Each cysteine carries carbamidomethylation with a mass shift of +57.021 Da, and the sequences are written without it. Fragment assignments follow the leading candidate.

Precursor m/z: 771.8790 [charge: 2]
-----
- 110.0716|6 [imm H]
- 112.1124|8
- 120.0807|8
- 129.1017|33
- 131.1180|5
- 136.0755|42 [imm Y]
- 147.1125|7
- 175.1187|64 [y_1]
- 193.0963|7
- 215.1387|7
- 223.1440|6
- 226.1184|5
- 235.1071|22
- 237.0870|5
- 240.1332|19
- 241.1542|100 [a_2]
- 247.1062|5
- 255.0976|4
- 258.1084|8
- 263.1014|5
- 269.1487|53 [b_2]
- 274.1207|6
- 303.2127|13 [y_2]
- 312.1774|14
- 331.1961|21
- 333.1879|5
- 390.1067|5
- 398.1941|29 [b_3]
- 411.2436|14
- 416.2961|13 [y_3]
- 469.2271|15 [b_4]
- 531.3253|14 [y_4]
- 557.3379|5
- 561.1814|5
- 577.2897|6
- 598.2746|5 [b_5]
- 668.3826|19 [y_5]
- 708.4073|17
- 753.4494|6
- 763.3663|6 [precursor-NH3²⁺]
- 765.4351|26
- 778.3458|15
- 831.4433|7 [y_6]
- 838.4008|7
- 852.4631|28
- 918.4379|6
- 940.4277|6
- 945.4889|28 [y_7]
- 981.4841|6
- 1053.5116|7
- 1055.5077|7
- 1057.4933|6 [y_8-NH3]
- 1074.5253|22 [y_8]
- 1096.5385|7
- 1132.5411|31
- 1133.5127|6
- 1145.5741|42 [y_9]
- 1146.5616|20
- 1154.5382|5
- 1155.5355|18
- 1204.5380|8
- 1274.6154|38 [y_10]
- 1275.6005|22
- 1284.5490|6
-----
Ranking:
- (+26.02)-ELEAENYHDIKR	highly likely, 90%
PTMs: an acetaldehyde adduct on the N-terminus; Monoisotopic mass: 1541.7474 Da; Precursor error: -2.6 ppm; Intensity explained: 52%; Cleavages seen: 10 of 11; Protein: Spectrin beta chain, non-erythrocytic 1 (Sptbn1, Q62261); Protein positions: 487-498

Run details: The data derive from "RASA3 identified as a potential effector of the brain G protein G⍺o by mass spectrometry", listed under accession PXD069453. Source organism: Mus musculus. Conditions of this sample: material: whole brain lysate immunoprecipitate; treatment: control IgG IP; extract: gel plug in-gel tryptic digest. The protease used was trypsin. The peptide ions were fragmented by HCD; the mass spectrometer was Q Exactive Plus.